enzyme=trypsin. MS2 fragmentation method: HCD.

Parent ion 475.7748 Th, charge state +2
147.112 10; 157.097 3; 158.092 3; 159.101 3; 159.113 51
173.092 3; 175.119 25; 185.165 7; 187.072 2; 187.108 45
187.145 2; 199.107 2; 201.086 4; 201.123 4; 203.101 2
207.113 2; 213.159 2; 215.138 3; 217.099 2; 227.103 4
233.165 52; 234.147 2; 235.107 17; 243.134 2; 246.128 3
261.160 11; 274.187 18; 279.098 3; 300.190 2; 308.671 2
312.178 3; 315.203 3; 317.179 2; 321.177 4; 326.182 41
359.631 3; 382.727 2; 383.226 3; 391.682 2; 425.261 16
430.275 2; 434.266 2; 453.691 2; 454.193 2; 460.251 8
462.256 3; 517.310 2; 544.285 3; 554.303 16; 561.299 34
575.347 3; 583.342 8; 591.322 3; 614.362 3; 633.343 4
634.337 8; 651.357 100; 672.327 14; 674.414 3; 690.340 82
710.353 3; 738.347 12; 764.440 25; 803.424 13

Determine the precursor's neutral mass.
949.535 Da, the result of (m/z minus 1.00728) times 2.

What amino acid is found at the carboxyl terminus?
Residue: arginine (R).

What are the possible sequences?
SVLPELHR (prob. 0.99)

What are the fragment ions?
y1-NH3 158.092, a2 159.113, y1 175.119, int(VL-CO) 185.165, b2 187.108, int(PE-CO) 199.107, int(VL) 213.159, int(EL-CO) 215.138, int(PE) 227.103, int(EL) 243.134, b3 300.190, y2 312.178, y5-H2O^2 317.179, y5^2 326.182, y6^2 382.727, y3 425.261, y4 554.303, y5-H2O 633.343, y5-NH3 634.337, y5 651.357, y6 764.440

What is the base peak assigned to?
m/z 651.357 = y5; the last 5 residues (PELHR), charge 1+.

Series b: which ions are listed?
b2 and b3.

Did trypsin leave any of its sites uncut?
No missed sites.

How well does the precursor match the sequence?
m/z (calc) = 475.7745; error = +0.6 ppm.